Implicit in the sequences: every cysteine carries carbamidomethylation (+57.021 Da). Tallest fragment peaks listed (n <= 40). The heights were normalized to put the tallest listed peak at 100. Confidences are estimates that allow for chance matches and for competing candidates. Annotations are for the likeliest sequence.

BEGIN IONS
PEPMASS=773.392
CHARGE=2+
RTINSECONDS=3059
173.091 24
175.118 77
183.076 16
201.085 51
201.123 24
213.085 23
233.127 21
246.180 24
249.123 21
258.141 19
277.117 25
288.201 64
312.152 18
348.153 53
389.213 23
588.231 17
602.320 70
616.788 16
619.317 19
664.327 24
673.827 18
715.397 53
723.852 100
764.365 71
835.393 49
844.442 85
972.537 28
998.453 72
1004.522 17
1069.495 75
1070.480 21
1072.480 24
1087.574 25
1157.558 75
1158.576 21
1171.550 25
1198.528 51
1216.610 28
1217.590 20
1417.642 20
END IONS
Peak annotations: 175.12: y1 +R; 288.20: y2 +L; 602.32: y5 +ANE; 715.40: y6 +L; 844.44: y7 +E; 972.54: y8 +K; 1087.57: y9 +N[Deamidated]; 1216.61: y10 +E; 723.85: y12++ +TE; 201.12: b2 +VT; 664.33: y11-H2O++; 312.15: b3-H2O; 998.45: b9-NH3; 258.14: int KE
Candidate sequences:
#1 VTEEN[Deamidated]KELANELR (prob. 99%)
Formula: C64H108N18O26
Calculated monoisotopic mass: 1544.7682 Da
Backbone bonds with an ion: 10 of 12
From protein: Thrombospondin-1 (THBS1, P07996)
Location: 301-313
Stretches of unproven order: A9-E11

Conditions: The sample comes from Homo sapiens. The sample: material: monocyte culture supernatant (secretome); method: SDS-PAGE in-gel digest, nanoLC-MS/MS Q Exactive HCD, label-free. Enzymatic digestion was performed using trypsin. Ions fragmented via HCD.